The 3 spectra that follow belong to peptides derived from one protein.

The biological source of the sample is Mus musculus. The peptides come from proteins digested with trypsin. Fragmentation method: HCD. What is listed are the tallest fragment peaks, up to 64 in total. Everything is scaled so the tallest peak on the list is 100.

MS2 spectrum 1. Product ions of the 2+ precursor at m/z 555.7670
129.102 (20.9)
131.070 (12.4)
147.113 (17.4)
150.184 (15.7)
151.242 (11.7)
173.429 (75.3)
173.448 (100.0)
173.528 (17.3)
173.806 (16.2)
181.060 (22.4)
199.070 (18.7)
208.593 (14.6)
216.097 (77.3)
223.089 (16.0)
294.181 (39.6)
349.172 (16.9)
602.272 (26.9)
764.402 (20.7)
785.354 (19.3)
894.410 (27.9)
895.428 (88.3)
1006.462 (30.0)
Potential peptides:
  SQMENNIFK: near certain, 99%
Annotation:
- y1-18, 129.10
- y1, 147.11
- b2-17, 199.07
- b2, 216.10
- y2, 294.18
- y6, 764.40
- y7, 895.43
- y8-17, 1006.46

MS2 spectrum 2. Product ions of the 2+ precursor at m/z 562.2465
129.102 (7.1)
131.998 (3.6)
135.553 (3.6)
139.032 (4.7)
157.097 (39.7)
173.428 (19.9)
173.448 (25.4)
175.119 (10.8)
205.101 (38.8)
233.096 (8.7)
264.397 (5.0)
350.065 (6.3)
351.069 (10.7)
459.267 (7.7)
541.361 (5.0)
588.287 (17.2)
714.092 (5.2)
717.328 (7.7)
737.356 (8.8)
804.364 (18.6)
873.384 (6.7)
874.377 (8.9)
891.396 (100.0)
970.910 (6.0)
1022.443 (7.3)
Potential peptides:
  TMSSEFHER: near certain, 99%
Annotation:
- y1, 175.12
- a2, 205.10
- b2, 233.10
- y4, 588.29
- y5, 717.33
- y6, 804.36
- y7-18, 873.38
- y7-17, 874.38
- y7, 891.40
- y8, 1022.44

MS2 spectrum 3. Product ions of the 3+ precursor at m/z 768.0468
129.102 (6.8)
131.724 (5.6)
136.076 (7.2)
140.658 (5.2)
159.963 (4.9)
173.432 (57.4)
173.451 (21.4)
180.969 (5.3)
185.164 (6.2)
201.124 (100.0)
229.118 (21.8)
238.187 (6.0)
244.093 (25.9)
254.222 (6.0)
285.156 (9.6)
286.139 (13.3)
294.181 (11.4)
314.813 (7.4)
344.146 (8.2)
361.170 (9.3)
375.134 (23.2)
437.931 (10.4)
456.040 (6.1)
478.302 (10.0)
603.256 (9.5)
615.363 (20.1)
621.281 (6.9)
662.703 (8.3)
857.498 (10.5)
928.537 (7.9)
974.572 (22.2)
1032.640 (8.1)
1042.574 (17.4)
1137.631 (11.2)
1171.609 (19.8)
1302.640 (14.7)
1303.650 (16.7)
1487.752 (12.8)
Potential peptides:
  DIDQMLVNAMENAEIHAIFK: near certain, 99%
Annotation:
- y1-18, 129.10
- a2, 201.12
- b2, 229.12
- internal-DQ, 244.09
- internal-VNA, 285.16
- y2, 294.18
- b3, 344.15
- internal-DQM, 375.13
- y4, 478.30
- b5, 603.26
- y5, 615.36
- y7, 857.50
- y8, 928.54
- y9, 1042.57
- y10, 1171.61
- y11, 1302.64
- y11+i, 1303.65
- y13, 1487.75

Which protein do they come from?
Coiled-coil domain-containing protein 39 (Ccdc39, Q9D5Y1).

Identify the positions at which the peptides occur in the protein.
SQMENNIFK (116-124), TMSSEFHER (623-631), DIDQMLVNAMENAEIHAIFK (837-856).

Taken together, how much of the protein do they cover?
Residue count: 38 covered of 937 total (4%).